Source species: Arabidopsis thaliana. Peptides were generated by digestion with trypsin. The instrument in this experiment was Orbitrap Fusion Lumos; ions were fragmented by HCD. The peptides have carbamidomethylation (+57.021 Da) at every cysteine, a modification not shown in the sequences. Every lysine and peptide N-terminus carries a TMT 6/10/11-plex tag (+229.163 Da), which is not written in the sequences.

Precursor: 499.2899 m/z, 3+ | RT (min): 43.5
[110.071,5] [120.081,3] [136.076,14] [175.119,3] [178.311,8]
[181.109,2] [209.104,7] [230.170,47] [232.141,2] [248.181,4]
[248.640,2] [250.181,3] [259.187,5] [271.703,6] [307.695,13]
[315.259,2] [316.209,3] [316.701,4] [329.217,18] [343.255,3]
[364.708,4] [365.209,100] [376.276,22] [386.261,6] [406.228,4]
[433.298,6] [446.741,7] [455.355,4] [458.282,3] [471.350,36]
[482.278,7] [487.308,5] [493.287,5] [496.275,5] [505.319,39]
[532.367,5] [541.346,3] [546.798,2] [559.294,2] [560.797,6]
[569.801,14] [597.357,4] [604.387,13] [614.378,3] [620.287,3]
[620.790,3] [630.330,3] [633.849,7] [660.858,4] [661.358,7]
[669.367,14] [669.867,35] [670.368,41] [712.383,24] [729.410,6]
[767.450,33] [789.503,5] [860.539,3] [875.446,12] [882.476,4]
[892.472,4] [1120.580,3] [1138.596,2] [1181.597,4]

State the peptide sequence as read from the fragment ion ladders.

Precursor m/z 499.2899, charge 3+, neutral mass 1494.848 Da.

Beginning at water plus a proton (19.018), read the y ions from the C-terminus:
y1 376.276: +357.258 = K(+229.16)
y2 505.319: +129.043 = E
y3 604.387: +99.068 = V
y4 767.450: +163.063 = Y
y5 882.476: +115.026 = D
Going from the last y ion to the whole peptide (MH+): 613.38 = an unresolved gap

The b series is read from the N-terminus and starts from a proton (1.007):
b1 343.255: +342.248 = L/I with the terminal +229.16
b3 614.378: +271.123 = a gap consistent with D + R
b4 729.410: +115.032 = D
b5 892.472: +163.062 = Y
b7 1120.580: +228.108 = a gap consistent with D + L/I, or E + V, or M + P
Step from the last b ion to MH+ less water: 357.26 = K(+229.16)

Together the steps give L(271.123 Da)DYVEK, with each open stretch written as its mass. L = Leu or Ile.

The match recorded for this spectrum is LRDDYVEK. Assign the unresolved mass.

- RD: calculated 271.128, observed 271.123
The whole peptide comes to 1494.845 Da, against 1494.848 measured.

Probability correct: 99%
Peaks accounted for: 136.076: Y immonium, 230.170: tag ion, 250.181: b2(2+), 307.695: b3(2+), 315.259: a1, 343.255: b1, 365.209: b4(2+), 376.276: y1, 446.741: b5(2+), 487.308: y2-H2O, 493.287: p-H2O(3+), 496.275: b6(2+), 505.319: y2, 560.797: b7(2+), 597.357: b3-NH3, 604.387: y3, 614.378: b3, 712.383: b4-NH3, 729.410: b4, 767.450: y4, 875.446: b5-NH3, 882.476: y5, 892.472: b5, 1120.580: b7